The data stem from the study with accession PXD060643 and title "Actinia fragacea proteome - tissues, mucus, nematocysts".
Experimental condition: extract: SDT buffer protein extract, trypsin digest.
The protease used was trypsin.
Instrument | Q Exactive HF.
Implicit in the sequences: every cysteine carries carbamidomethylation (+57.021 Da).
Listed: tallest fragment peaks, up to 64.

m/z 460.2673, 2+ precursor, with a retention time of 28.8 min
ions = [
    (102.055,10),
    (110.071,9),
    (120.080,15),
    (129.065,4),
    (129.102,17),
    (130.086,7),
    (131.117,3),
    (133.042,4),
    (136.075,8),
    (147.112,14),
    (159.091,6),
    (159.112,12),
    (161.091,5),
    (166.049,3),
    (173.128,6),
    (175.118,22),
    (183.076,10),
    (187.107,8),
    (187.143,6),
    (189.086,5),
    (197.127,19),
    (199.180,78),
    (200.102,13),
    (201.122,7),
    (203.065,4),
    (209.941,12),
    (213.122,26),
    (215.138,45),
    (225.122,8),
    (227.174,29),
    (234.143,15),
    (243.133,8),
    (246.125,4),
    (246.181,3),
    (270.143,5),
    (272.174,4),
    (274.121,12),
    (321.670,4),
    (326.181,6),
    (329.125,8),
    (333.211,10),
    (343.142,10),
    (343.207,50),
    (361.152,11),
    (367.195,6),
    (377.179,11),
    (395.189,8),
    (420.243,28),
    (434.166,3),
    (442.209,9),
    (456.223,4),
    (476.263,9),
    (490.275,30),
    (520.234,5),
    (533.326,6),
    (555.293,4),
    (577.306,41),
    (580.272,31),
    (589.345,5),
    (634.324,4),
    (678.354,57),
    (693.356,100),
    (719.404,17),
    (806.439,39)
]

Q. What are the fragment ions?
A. 147.112 y1 | 234.143 y2 | 333.211 y3 | 420.243 y4 | 580.272 y5 | 693.356 y6 | 806.439 y7 | 227.174 b2 | 129.102 y1-H2O | 130.086 y1-NH3 | 199.180 a2 | 343.142 internal LCS-H2O | 361.152 internal LCS | 434.166 internal CSVS | 133.042 imm C(cam)

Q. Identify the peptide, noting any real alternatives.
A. ILLCSVSK [very strong, 99%]
Further peaks fit a co-eluting peptide: ELTSFPAR/2 at m/z 460.75, with 175.118 y1 | 243.133 b2 | 343.207 y3 | 490.275 y4 | 577.306 y5 | 678.354 y6